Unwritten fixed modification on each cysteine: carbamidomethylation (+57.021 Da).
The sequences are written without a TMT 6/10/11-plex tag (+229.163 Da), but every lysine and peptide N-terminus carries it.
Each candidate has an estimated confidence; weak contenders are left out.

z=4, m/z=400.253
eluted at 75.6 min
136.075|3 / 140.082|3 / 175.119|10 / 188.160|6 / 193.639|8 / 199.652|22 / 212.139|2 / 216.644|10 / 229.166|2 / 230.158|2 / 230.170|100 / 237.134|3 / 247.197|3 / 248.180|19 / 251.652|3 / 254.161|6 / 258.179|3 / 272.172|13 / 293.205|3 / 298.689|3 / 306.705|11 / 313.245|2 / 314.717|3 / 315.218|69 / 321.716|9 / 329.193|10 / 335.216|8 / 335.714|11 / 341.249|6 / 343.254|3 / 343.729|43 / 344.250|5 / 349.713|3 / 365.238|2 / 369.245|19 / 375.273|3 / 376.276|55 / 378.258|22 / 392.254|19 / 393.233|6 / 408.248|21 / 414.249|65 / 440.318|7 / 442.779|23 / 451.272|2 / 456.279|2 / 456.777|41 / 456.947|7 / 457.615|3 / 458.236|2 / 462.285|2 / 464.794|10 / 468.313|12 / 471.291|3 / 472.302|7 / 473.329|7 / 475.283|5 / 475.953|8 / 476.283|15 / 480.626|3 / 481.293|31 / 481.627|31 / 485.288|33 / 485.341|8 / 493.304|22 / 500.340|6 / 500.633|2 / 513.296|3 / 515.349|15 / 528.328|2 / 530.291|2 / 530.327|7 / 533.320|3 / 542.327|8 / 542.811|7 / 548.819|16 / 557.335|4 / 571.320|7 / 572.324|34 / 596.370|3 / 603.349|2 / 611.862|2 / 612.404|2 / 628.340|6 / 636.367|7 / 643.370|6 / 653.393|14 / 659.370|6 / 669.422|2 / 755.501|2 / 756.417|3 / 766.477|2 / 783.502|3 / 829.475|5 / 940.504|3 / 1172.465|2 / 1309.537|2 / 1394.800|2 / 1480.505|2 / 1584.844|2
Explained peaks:
376.276: y_1 +K
315.218: y_3²⁺ +PR
343.729: y_4²⁺ +G
408.248: y_5²⁺ +E
464.794: y_6²⁺ +L
493.304: y_7²⁺ +G
557.335: y_8²⁺ +Q
193.639: b_1²⁺ +R
485.341: b_2 +V
335.714: b_4²⁺ +QG
783.502: b_5 +L
392.254: b_5²⁺
456.777: b_6²⁺ +E
485.288: b_7²⁺ +G
611.862: b_9²⁺ +PR
515.349: y_2-NH3
258.179: y_2-NH3²⁺
612.404: y_3-NH3
306.705: y_3-NH3²⁺
669.422: y_4-NH3
335.216: y_4-NH3²⁺
456.279: y_6-NH3²⁺
548.819: y_8-NH3²⁺
468.313: b_2-NH3
596.370: b_3-NH3
298.689: b_3-NH3²⁺
653.393: b_4-NH3
766.477: b_5-NH3
476.283: b_7-H2O²⁺
603.349: b_9-NH3²⁺
254.161: internal PR
230.170: whole tag
Leading candidate: RVQGLEGPRK, confident
PTMs: only the fixed ones
Molecular formula: C64[13C]8H126N20[15N]2O18
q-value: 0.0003
From protein: Nestin (NES, P48681)
Protein positions: 1133-1142
Observed mass: 1596.983 Da

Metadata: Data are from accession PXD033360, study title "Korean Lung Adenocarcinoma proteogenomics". Sample: Homo sapiens. Recorded for this sample: material: lung tissue; clinical group: never-smoker lung adenocarcinoma without EGFR or ALK alteration; extract: tryptic peptides, high-pH reversed-phase fraction, global proteome; fraction: 6. The peptides result from digestion with trypsin. Which instrument and fragmentation? Q Exactive and HCD.